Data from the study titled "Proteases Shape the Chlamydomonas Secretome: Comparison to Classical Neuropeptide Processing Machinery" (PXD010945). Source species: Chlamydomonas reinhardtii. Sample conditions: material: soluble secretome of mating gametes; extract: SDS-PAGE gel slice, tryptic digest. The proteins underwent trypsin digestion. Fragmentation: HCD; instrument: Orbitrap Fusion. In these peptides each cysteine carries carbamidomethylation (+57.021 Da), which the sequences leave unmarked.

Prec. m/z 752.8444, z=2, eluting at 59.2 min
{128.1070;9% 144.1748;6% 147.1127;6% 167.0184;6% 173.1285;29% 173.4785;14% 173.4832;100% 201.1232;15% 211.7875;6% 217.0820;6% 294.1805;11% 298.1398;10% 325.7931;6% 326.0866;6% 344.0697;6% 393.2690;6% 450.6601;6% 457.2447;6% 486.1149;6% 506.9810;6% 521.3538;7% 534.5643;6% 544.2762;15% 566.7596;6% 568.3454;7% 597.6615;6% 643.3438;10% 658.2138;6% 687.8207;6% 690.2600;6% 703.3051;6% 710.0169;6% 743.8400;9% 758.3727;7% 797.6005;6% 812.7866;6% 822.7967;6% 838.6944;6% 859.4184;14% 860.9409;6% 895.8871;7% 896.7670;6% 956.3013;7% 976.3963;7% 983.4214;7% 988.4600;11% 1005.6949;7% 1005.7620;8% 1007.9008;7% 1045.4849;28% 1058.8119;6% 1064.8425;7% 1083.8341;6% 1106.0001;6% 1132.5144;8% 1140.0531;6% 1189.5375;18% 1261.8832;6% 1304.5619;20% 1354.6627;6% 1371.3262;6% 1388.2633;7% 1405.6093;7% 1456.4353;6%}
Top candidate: VTDGSGETDVSYFK (secure)
Modified residues: none | Formula: C65H97N15O26 | Theoretical neutral mass: 1503.6729 Da | Intensity explained: 38% | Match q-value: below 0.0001 | Protein: Uncharacterized protein (CHLRE_10g452450v5, A0A2K3DB95) | Precursor neutral mass: 1503.674 Da | Residues whose order the peaks leave open: none
Fragment matches: y1 (147.1127), y2 (294.1805), y3 (457.2447), y4 (544.2762), y5 (643.3438), y6 (758.3727), y7 (859.4184), y8 (988.4600), y9 (1045.4849), y10 (1132.5144), y10(2+) (566.7596), y11 (1189.5375), y12 (1304.5619), y13 (1405.6093), y13(2+) (703.3051), b2 (201.1232), b3-18 (298.1398), a2 (173.1285), p-18(2+) (743.8400)